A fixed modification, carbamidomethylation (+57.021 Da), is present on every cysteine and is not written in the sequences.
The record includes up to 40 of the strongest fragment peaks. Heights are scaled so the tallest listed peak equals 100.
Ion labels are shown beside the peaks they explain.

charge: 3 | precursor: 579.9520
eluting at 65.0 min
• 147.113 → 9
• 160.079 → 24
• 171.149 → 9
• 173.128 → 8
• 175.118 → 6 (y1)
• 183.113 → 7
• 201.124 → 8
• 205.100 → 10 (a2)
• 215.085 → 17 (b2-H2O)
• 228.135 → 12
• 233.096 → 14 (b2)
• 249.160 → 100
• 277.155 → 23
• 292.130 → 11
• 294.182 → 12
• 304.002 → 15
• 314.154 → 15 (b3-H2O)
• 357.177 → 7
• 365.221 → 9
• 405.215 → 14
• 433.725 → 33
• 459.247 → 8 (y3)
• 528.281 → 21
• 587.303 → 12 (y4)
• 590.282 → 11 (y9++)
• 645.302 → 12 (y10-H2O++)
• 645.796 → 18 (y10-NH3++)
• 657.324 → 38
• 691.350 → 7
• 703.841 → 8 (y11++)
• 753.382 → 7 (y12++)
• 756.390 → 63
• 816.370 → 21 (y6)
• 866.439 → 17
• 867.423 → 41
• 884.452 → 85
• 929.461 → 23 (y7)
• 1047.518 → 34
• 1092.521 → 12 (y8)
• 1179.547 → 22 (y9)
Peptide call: MTVVQSYINDQHFR
Conf.: 99%
Modified residues: none
Calculated mass: 1736.8304 Da
Cleavages seen: 9 of 13
Protein: Plasma membrane calcium-transporting ATPase 3b isoform X1 (atp2b3b, A0AC58IK22)
Species: Danio rerio

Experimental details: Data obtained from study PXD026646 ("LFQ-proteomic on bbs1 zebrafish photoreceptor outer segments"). This sample is of Danio rerio origin. Conditions of this sample: material: photoreceptor outer segments (retina); genotype: bbs1 knockout; time: adult, 5 months; extract: sucrose gradient enriched outer segments. The peptides result from digestion with trypsin. Acquired on Q Exactive HF with HCD.